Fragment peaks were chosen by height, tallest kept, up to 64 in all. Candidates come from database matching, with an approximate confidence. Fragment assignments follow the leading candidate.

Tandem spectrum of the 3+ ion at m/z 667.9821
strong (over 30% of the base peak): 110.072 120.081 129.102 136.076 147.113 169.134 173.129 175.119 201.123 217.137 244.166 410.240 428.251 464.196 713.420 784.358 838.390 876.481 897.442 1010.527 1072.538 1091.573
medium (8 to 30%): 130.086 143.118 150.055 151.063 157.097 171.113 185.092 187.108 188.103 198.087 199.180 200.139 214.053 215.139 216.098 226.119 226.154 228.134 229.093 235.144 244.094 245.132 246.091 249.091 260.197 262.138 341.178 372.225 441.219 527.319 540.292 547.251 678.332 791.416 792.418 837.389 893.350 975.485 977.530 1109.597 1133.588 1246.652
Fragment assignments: y1 at 175.119; y3 at 441.219; y4 at 540.292; y6 at 784.358; y7 at 897.442; y8 at 1010.527; y9 at 1109.597; y10 at 1246.652; b2 at 249.091; b7 at 893.350; y4-NH3²⁺ at 262.138; b2-CH4SO at 185.092; immonium H at 110.072; immonium Y at 136.076
Top hit: TM[Oxidation]NEYTHVILDEVHER
Assignment confidence: 99%
Theoretical neutral mass: 2000.9262 Da | Precursor mass error: -0.9 ppm | Explained intensity: 27% | Cleavages seen: 9 of 15 | Order not shown by the fragments: T1-M2, N3-T6, D11-E12, H14-E15

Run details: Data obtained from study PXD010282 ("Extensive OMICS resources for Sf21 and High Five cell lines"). Organisms in this study: Spodoptera frugiperda and Trichoplusia ni. Sample details: strain: Sf21; material: cells; extract: tryptic peptides, high pH reversed-phase prefractionated; method: MaxQuant Andromeda peak list, HCD FTMS. Protease used: trypsin. Fragment peaks have been charge-reduced to 1+ wherever their charge could be determined.